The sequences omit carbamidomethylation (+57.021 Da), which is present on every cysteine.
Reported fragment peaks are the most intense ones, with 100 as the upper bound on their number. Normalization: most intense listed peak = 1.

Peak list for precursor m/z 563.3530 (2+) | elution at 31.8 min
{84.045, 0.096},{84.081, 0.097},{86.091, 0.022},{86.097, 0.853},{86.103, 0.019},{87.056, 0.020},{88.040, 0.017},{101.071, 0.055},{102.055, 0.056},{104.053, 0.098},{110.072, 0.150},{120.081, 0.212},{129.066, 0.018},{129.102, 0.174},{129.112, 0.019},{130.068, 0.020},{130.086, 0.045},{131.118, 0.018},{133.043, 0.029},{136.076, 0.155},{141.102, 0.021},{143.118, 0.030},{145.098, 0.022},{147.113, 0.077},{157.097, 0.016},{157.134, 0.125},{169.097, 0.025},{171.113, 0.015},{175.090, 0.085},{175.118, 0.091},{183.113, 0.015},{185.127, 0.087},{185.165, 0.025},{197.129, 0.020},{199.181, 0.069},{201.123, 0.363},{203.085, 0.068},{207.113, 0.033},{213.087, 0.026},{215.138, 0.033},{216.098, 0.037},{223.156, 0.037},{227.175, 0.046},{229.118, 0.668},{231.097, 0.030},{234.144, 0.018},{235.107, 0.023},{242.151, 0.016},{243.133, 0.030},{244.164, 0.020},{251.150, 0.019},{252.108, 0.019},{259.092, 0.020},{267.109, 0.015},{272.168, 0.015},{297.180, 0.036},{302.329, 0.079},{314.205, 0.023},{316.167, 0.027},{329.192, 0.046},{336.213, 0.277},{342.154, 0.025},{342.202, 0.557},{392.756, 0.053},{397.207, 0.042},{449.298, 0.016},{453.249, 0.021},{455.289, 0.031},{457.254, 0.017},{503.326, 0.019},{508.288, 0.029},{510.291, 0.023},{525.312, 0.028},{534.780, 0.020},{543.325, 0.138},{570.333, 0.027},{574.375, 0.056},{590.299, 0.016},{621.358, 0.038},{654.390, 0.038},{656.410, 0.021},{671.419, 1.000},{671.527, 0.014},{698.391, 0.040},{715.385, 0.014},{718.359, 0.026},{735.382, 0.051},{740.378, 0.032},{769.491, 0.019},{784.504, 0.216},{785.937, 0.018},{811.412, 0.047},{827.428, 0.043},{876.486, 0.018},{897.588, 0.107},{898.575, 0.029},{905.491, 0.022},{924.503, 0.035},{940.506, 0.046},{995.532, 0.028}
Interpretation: DIILPAVTRK - 0.99
Mods: none
Theoretical neutral mass: 1124.6917 Da
Precursor error: -0.3 ppm
Bonds covered: 5 of 9
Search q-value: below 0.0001
Precursor neutral mass: 1124.691 Da
Order taken from the database: D1-I2, P5-A6, V7-R9
Peak annotations: 84.081 is imm(K-NH3), 86.097 is imm(L/I), 88.040 is a1, 129.102 is y1-H2O, 129.112 is imm(R), 130.086 is y1-NH3, 141.102 is int(PA-CO), 143.118 is int(AV-CO), 147.113 is y1, 169.097 is int(PA), 171.113 is int(AV), 199.181 is int(II-CO), 201.123 is a2, 227.175 is int(II), 229.118 is b2, 314.205 is a3, 336.213 is y6++, 342.202 is b3, 392.756 is y7++, 449.298 is y8++, 455.289 is b4, 503.326 is y4, 525.312 is int(PAVTR), 654.390 is y6-NH3, 671.419 is y6, 784.504 is y7, 897.588 is y8
Further peaks fit a co-eluting peptide: MALATEIYSK, charge 2, m/z 563.79; its peaks: 203.085 is b2, 234.144 is y2, 316.167 is b3, 397.207 is y3, 510.291 is y4, 740.378 is y6, 924.503 is y8

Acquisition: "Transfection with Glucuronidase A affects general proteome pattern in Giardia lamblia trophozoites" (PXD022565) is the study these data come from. Material from Giardia duodenalis assemblage B was analysed. Trophozoite pellets lysed in 8 M urea, reduced, alkylated, acetone precipitated, trypsin digested; 500 ng injected in triplicate on EASY-nLC 1000 C18 60 min gradient, Q Exactive HF, top-15 data-dependent acquisition. Sample conditions: strain: WBC6; material: trophozoites; genotype: wild type (untransfected); medium: modified TYI-S-33. Proteins were proteolysed with trypsin. The instrument in this experiment was Q Exactive HF; ions were fragmented by HCD.